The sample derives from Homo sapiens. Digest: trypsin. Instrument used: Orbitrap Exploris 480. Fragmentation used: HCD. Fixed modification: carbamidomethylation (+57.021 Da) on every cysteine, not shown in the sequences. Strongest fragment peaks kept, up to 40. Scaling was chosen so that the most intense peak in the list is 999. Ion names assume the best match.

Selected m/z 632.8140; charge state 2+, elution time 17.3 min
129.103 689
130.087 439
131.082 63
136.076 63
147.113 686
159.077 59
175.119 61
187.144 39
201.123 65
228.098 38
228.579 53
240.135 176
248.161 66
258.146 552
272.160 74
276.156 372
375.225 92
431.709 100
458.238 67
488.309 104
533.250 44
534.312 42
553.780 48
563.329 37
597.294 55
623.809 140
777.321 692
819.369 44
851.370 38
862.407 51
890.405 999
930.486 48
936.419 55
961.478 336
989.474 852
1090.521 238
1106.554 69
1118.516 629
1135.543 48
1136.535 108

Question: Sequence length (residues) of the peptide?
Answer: It has 11 residues.

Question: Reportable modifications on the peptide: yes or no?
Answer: No, nothing to report.

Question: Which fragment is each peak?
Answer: 147.113 = y1 +K | 276.156 = y2 +E | 375.225 = y3 +V | 488.309 = y4 +L | 1106.554 = y9 | 553.780 = y9²⁺ | 597.294 = y10²⁺ +S | 159.077 = b2 +AS | 533.250 = b5 +SMR | 777.321 = b7 +ED | 890.405 = b8 +L | 989.474 = b9 +V | 1118.516 = b10 +E | 129.103 = y1-H2O | 130.087 = y1-NH3 | 258.146 = y2-H2O | 228.098 = b3-H2O | 131.082 = a2 | 862.407 = a8 | 961.478 = a9 | 1090.521 = a10 | 623.809 = prec-H2O²⁺

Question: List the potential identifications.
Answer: ASSMREDLVEK
Conf.: firm
Lower-ranked matches: none close

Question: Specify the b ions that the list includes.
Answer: b2, b5, b7, b8, b9 and b10.

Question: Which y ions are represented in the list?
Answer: y1, y2, y3, y4, y9 and y10.

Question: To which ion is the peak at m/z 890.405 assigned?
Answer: You are looking at b8 at m/z 890.405, which corresponds to the first 8 residues (ASSMREDL), charge 1+.

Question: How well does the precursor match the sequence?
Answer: Since the calculated m/z is 632.8137, the error works out to +0.4 ppm.